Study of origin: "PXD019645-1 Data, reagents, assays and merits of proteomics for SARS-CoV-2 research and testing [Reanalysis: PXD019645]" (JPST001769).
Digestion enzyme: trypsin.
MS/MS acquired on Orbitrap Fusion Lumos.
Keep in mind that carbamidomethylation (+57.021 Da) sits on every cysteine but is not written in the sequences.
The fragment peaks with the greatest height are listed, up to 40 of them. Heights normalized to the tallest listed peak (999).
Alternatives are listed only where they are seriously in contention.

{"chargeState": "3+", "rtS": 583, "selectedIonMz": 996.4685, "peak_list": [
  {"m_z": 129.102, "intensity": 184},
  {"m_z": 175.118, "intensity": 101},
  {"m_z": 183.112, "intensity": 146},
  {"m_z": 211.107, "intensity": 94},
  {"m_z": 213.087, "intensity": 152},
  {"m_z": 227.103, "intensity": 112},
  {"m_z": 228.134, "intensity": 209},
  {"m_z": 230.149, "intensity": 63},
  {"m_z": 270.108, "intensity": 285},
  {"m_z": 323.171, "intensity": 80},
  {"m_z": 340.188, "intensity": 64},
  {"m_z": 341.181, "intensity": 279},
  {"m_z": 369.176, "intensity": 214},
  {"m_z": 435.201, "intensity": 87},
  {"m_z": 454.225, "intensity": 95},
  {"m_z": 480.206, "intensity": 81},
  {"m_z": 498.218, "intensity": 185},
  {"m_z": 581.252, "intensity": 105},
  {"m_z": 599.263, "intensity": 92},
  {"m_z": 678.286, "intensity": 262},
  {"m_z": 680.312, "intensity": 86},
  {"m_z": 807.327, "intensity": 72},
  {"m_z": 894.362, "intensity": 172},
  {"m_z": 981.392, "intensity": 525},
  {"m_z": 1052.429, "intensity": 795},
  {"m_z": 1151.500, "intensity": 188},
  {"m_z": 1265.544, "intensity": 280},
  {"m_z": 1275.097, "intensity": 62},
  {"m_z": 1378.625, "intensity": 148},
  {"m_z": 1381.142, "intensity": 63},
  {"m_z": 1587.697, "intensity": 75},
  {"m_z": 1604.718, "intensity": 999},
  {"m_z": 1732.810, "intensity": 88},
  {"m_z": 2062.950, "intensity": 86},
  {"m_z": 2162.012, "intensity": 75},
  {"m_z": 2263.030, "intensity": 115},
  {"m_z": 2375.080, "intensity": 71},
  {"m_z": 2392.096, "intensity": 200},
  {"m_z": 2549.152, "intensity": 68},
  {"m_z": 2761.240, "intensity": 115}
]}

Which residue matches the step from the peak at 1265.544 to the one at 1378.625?
Measured gap 113.081 versus residue mass 113.084: a match to leucine or isoleucine (L/I).

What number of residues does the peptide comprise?
It contains 28 residues.

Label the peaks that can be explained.
175.12 (y1+ +R) | 435.20 (y3+ +ME) | 678.29 (y6+ +GGE) | 807.33 (y7+ +E) | 894.36 (y8+ +S) | 981.39 (y9+ +S) | 1052.43 (y10+ +A) | 1151.50 (y11+ +V) | 1265.54 (y12+ +N) | 1378.63 (y13+ +L) | 1604.72 (y15+ +PE) | 1732.81 (y16+ +K) | 2162.01 (y20+) | 2263.03 (y21+ +T) | 2392.10 (y22+ +E) | 228.13 (b2+ +LN) | 1587.70 (y15-NH3+) | 2375.08 (y22-NH3+) | 211.11 (b2-NH3+) | 480.21 (b5-NH3+) | 213.09 (internal PD) | 227.10 (internal PE) | 230.15 (internal TK) | 270.11 (internal PDG) | 340.19 (internal PEL) | 369.18 (internal PDGV) | 498.22 (internal PDGVE) | 599.26 (internal PDGVET)

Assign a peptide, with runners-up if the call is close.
{"LNPDGVETVNDTKPELNVASSEGGEMER": "99%"}

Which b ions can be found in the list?
b2.